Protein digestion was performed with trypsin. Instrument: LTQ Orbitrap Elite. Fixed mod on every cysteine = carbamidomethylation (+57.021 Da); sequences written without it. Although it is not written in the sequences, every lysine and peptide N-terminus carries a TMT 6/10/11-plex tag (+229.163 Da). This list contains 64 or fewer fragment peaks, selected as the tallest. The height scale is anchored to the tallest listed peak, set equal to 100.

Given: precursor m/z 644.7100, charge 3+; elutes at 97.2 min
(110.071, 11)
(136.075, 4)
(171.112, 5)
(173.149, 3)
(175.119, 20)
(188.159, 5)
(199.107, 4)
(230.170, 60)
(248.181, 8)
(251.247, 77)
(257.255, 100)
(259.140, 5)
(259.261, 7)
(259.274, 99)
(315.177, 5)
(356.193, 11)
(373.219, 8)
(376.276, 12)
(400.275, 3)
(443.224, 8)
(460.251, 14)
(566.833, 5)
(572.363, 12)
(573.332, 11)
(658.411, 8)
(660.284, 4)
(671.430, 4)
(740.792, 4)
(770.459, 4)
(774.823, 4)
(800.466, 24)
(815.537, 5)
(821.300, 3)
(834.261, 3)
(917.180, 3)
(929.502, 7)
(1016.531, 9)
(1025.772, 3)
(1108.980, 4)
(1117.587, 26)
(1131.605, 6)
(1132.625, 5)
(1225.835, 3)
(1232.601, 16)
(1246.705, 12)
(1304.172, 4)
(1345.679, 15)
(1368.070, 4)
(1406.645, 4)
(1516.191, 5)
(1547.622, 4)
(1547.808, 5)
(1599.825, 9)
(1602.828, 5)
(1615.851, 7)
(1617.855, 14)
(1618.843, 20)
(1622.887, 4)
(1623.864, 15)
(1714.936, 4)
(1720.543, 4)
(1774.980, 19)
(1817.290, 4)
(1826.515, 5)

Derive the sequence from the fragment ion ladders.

Neutral mass 1931.108 Da (precursor m/z 644.7100, 3+).

y ions: C-terminus first, starting mass water plus a proton (19.018):
y1 175.119: +156.101 = R
y3 373.219: +198.100 = a gap, perhaps P + T
y4 460.251: +87.032 = S
y5 573.332: +113.081 = L/I
y7 800.466: +227.134 = a gap, perhaps A + R, or L/I + N, or Q + V
y8 929.502: +129.036 = E
y9 1016.531: +87.029 = S
y10 1117.587: +101.056 = T
y11 1232.601: +115.014 = D
y12 1345.679: +113.078 = L/I
Last y ion to whole peptide (MH+): 586.44 = K(+229.16) with the terminal +229.16

Here is the b series, read from the N-terminus and starting from a proton (1.007):
b? 815.537: +814.530 = a stretch of undetermined residues
b? 1246.705: +431.168 = a stretch of undetermined residues

Between the cleavages of b 1246.705 and y 800.466, by the precursor mass: 114.05 = N
Between the cleavages of b 1246.705 and y 573.332, by the precursor mass: 113.09 = L/I

These steps get as far as KLDTSENLLS[198.100]R, leaving the gaps open. Any L could be I.

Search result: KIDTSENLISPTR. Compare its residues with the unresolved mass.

PT accounts for the 198.100 gap (calc. 198.100).
The peptide's calculated mass is 1931.109 Da.

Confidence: almost certain
Peak assignments:
- y1, 175.119
- y3, 373.219
- y4, 460.251
- y5, 573.332
- y7, 800.466
- y8, 929.502
- y9, 1016.531
- y10, 1117.587
- y11, 1232.601
- y12, 1345.679
- b3, 815.537
- b6(2+), 566.833
- b7, 1246.705
- y2-17, 259.140
- y3-17, 356.193
- y4-17, 443.224
- whole tag, 230.170